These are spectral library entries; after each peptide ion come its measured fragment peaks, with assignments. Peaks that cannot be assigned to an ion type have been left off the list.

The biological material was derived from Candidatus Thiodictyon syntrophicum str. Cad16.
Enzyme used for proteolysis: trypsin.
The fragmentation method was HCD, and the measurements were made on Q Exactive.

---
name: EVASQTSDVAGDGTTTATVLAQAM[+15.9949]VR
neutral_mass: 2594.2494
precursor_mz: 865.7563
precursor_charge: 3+
mz: [175.118, 201.123, 229.117, 282.144, 421.221, 428.261, 492.257, 497.236, 515.244, 556.319, 598.282, 620.318, 627.352, 691.354, 740.437, 804.436, 818.346, 839.507, 903.508, 917.420, 940.555, 1004.555, 1075.589, 1176.642]
relInt: [90, 179, 144, 79, 156, 80, 393, 82, 165, 206, 181, 531, 426, 999, 535, 992, 80, 145, 201, 203, 321, 355, 217, 154]
annotation: ["y1", "a2", "b2", "b3-18", "y3", "y4-64", "y4", "b5-18", "b5", "y5-64", "b6-18", "y5", "y6-64", "y6", "y7-64", "y7", "b8", "y8-64", "y8", "b9", "y9-64", "y9", "y10", "y11"]
Estimated confidence: 99%